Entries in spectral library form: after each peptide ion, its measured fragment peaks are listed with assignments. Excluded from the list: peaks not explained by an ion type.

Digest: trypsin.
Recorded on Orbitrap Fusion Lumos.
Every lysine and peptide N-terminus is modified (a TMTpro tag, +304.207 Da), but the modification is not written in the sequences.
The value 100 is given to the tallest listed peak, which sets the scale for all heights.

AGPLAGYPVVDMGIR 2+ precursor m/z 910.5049
305.214 23 intact tag
376.251 59 b1
433.274 26 b2
476.264 100 y4
643.407 27 b4
714.449 21 b5
771.471 23 b6
886.482 33 y8
906.540 16 a7
934.528 31 b7
1106.571 24 y10
1177.597 22 y11
1387.754 27 y13
1444.763 44 y14
Match confidence: 0.99

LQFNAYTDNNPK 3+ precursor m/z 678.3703
262.118 4 internal-FN
274.690 10 y2(2+)
305.214 8 intact tag
418.299 15 b1
451.320 17 y1
546.357 23 b2
548.372 100 y2
693.427 12 b3
807.467 14 b4
850.511 3 a5
878.505 18 b5
1041.568 2 b6
1042.571 3 b6 isotope
Match confidence: 0.99

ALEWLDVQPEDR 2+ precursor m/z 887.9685
175.118 35 y1
227.101 7 internal-PE
290.144 20 y2
305.214 9 intact tag
348.256 12 a1
376.251 46 b1
489.334 24 b2
499.213 18 y4-NH3
516.240 23 y4
590.382 9 a3
618.377 48 b3
627.271 8 y5-NH3
644.297 11 y5
743.366 100 y6
804.457 21 b4
858.397 15 y7
917.539 13 b5
971.479 11 y8
1032.568 48 b6
1131.631 14 b7
1157.549 37 y9
1259.686 19 b8
1286.602 16 y10
1399.680 19 y11
Match confidence: 0.99

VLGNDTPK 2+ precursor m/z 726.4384
305.215 22 intact tag
376.287 26 a1
404.283 78 b1
451.321 23 y1
517.367 32 b2
548.373 100 y2
574.391 7 b3
631.412 5 y3-H2O
649.420 52 y3
688.430 11 b4
717.433 6 precursor-H2O(2+)
717.931 8 precursor-NH3(2+)
764.448 9 y4
803.458 63 b5
876.512 6 a6
878.493 5 y5
886.495 5 b6-H2O
904.506 35 b6
935.510 24 y6
1048.596 32 y7
Match confidence: 0.99

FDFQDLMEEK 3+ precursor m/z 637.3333
120.081 9 F immonium
305.214 11 intact tag
451.319 79 y1
452.284 5 b1
562.352 16 y2-H2O
567.308 24 b2
580.361 100 y2
709.402 8 y3
714.378 11 b3
840.442 5 y4
957.462 20 b5
Match confidence: 0.99